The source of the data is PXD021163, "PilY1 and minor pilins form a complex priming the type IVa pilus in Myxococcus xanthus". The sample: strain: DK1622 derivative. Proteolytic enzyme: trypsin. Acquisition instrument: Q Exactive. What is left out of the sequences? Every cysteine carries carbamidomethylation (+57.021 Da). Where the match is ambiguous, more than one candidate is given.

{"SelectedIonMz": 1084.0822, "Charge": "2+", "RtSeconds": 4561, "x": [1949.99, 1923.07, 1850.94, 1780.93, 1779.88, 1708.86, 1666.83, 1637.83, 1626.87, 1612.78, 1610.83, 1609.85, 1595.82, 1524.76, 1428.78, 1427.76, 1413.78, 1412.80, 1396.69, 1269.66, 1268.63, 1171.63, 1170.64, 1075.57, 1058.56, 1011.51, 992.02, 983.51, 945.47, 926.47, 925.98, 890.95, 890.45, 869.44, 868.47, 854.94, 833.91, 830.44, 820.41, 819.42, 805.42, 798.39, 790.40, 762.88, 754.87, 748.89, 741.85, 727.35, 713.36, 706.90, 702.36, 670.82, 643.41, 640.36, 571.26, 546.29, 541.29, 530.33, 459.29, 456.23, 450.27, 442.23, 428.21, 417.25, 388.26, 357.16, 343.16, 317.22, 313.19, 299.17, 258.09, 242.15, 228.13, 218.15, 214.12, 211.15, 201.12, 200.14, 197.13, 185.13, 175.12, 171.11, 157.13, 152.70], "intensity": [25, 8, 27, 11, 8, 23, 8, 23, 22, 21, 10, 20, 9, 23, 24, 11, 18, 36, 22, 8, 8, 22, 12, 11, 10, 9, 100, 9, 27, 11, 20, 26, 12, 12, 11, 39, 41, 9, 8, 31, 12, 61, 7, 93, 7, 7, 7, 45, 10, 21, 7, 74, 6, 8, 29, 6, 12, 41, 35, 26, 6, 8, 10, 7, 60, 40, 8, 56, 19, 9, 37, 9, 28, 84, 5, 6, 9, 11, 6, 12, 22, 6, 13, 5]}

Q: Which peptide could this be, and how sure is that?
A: ALPCVVDIRDEQQIAAAVAK (confident)

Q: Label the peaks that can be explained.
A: 218.15 y2, 317.22 y3, 388.26 y4, 459.29 y5, 530.33 y6, 643.41 y7, 1412.80 y13, 706.90 y13²⁺, 1626.87 y15, 992.02 y18²⁺, 185.13 b2, 541.29 b5, 640.36 b6, 868.47 b8, 1268.63 b11, 1396.69 b12, 1524.76 b13, 762.88 b13²⁺, 1637.83 b14, 819.42 b14²⁺, 1708.86 b15, 854.94 b15²⁺, 1779.88 b16, 890.45 b16²⁺, 1850.94 b17, 925.98 b17²⁺, 1949.99 b18, 200.14 y2-H2O, 201.12 y2-NH3, 1609.85 y15-NH3, 805.42 y15-NH3²⁺, 983.51 y18-NH3²⁺, 157.13 a2, 1075.57 prec-NH3²⁺, 171.11 int(AV), 211.15 int(LP), 214.12 int(AAA), 242.15 int(QI), 258.09 int(PC), 313.19 int(QIA), 357.16 int(PCV), 456.23 int(PCVV), 571.26 int(PCVVD)

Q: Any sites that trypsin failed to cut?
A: 1, after R9.

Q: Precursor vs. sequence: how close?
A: The calculated m/z is 1084.0806, so the error is +1.5 ppm.

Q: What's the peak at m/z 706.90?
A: m/z 706.90 is y13²⁺: the last 13 residues (IRDEQQIAAAVAK), charge 2+.

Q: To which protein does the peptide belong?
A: Oxidoreductase, short chain dehydrogenase/reductase family (MXAN_7310, Q1CW00), residues 64 to 83.